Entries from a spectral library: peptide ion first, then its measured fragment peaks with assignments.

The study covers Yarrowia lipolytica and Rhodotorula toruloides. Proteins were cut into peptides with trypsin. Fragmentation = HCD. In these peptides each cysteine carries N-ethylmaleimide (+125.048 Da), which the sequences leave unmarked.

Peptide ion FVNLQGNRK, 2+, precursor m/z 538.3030
110.070 1
120.080 34 imm F
129.101 3 y1-H2O
130.086 1 y1-NH3
147.111 2 y1
175.118 2
178.310 1
178.328 2
200.138 8 int NL-CO
214.117 3 int VN
219.148 74 a2
219.174 1
228.133 4 int NL
247.115 1
247.143 29 b2
301.671 1 y5(2+)
303.213 2 y2
327.204 1 int VNL
346.183 2
355.195 1
356.192 2 int NLQ
358.213 3 y6(2+)
361.186 40 b3
363.206 2
375.201 1
397.714 1
406.229 1
406.721 8 y7-NH3(2+)
415.234 66 y7(2+)
415.303 1
417.257 3 y3
446.275 6 a4
456.256 4 b4-H2O
457.248 2 b4-NH3
464.769 27 y8(2+)
464.846 1
469.759 2
470.253 9
473.249 1
474.275 43 b4
491.296 1
503.255 2
520.271 1
520.785 4
521.263 3
529.298 5 p-H2O(2+)
529.790 20 p-NH3(2+)
532.281 1
584.325 3
585.310 9
587.323 2
602.335 53
680.381 1
683.356 2
684.023 1
698.388 3 y6-NH3
701.367 7
715.419 31 y6
794.434 1
795.415 2
811.439 2
812.435 18 y7-NH3
815.424 1
829.462 100 y7
840.428 1
911.500 1
928.526 6 y8
929.496 3 b8
939.497 7
947.505 6
P(correct): 99%

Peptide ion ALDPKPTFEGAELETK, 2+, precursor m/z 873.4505
129.102 21 y1-H2O
135.730 2
135.740 2
147.113 4 y1
157.134 4 a2
165.982 1
178.308 4
178.328 5
185.128 2 b2
212.785 1
213.086 2 int DP
226.155 38 int PK
226.180 2
248.160 13 y2
286.759 1
300.155 5 b3
341.182 6 int DPK
354.166 1
359.193 2 y3-H2O
377.201 4 y3
389.245 1
424.257 1 int PKPT
427.289 1
439.439 1
475.222 2 int PTFE
490.285 5 y4
525.304 2 b5
564.296 2 b11(2+)
603.272 1 int PTFEGA
611.303 13 y11(2+)
619.319 2 y5
628.816 4 b12(2+)
675.351 7 y12(2+)
690.369 1 y6
700.360 2
714.874 4 y13-H2O(2+)
715.357 1 y13-NH3(2+)
723.726 2
723.877 100 y13(2+)
724.028 1
747.387 7 y7
772.390 2 y14-H2O(2+)
781.247 1
781.392 6 y14(2+)
828.420 2
845.436 3
855.449 3
864.441 6 p-H2O(2+)
876.428 3 y8
957.472 3
974.447 2
999.523 2 b9
1023.503 3 y9
1070.549 2
1075.519 1
1124.540 4 y10
1127.570 3 b11
1199.588 7
1203.578 4 y11-H2O
1221.595 79 y11
1256.613 6 b12
1300.600 2
1349.693 3 y12
1369.693 3 b13
1446.741 7 y13
1498.729 6 b14
1599.786 2 b15
P(correct): 99%